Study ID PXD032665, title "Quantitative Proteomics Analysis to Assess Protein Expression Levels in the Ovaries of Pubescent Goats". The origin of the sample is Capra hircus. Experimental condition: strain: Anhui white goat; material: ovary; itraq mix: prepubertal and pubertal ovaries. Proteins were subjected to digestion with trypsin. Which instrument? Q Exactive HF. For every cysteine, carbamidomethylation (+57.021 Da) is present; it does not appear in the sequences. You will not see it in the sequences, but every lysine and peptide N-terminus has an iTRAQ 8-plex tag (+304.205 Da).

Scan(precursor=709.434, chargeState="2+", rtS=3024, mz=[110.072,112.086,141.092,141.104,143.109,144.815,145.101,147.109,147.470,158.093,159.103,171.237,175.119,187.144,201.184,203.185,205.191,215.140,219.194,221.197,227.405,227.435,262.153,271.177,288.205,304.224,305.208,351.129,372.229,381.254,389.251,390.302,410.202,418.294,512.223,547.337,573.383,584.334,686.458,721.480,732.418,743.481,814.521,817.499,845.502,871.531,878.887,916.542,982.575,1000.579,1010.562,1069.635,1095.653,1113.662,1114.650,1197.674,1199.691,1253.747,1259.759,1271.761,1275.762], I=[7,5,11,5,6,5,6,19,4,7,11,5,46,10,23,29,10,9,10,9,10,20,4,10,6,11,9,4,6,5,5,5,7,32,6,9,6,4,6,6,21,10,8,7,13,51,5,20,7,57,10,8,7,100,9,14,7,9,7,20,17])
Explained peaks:
175.12	y1
288.21	y2
389.25	y3
573.38	y5
686.46	y6
743.48	y7
814.52	y8
871.53	y9
1000.58	y10
418.29	b1
547.34	b2
732.42	b5
845.50	b6
916.54	b7
158.09	y1-NH3
271.18	y2-NH3
372.23	y3-NH3
982.58	y10-H2O
390.30	a1
112.09	imm(R-NH3)
Putative peptide: LEGAGLALTLR, probability 0.99
Formula: C56[13C]7H112N17[15N]O18
Calculated mass: 1416.8607 Da
Share of listed intensity explained: 41%
Observed mass: 1416.853 Da
Stretches of unproven order: none